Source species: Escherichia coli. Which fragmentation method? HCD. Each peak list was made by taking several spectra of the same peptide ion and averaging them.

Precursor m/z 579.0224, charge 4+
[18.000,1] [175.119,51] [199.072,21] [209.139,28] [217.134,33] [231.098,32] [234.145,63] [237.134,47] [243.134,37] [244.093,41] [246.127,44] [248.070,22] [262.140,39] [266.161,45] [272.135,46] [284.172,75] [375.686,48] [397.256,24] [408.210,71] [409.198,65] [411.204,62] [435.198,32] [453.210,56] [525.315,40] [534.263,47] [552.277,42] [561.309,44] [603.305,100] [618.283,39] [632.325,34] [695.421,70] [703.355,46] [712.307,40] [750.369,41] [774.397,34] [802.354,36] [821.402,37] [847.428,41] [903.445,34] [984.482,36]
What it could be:
1. RN(deam)HIGGNAYTEDC(cam)EGIQIHK	weak, 55%
2. RNHIGGN(deam)AYTEDC(cam)EGIQIHK	very weak, 35%
Localization is not certain.
Organism: Escherichia coli
Ion assignments for the first candidate:
[18.000,1](?) [175.119,51](?) [199.072,21](?) [209.139,28](?) [217.134,33](?) [231.098,32](?) [234.145,63](?) [237.134,47](?) [243.134,37](?) [244.093,41](?) [246.127,44](?) [248.070,22](?) [262.140,39](?) [266.161,45](y_2-H2O) [272.135,46](b_2) [284.172,75](y_2) [375.686,48](b_7++) [397.256,24](y_3) [408.210,71](?) [409.198,65](b_3) [411.204,62](b_8++) [435.198,32](?) [453.210,56](?) [525.315,40](y_4) [534.263,47](?) [552.277,42](?) [561.309,44](?) [603.305,100](?) [618.283,39](?) [632.325,34](?) [695.421,70](y_6) [703.355,46](?) [712.307,40](?) [750.369,41](b_7) [774.397,34](?) [802.354,36](?) [821.402,37](b_8) [847.428,41](?) [903.445,34](?) [984.482,36](?)